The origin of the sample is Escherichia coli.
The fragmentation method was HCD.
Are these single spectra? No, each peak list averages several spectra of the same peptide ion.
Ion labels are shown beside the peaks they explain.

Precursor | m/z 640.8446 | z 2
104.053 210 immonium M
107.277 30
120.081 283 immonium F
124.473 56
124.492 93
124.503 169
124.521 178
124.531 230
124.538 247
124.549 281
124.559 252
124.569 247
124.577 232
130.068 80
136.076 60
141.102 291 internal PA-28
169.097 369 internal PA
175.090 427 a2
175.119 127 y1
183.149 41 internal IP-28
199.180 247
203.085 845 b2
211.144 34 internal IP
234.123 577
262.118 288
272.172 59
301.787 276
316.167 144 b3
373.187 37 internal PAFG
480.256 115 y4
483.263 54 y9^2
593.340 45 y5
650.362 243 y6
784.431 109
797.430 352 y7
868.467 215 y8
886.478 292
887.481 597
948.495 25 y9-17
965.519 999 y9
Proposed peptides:
- MAIPAFGLGTFR, probability 99%
Chemical formula: C60H93N15O14S
Matched intensity: 51%
Source protein: Methylglyoxal reductase DkgB (dkgB, P30863)
Residues: 1-12
Taxon: Escherichia coli
Residues the ladder does not order: M1-A2, G9-F11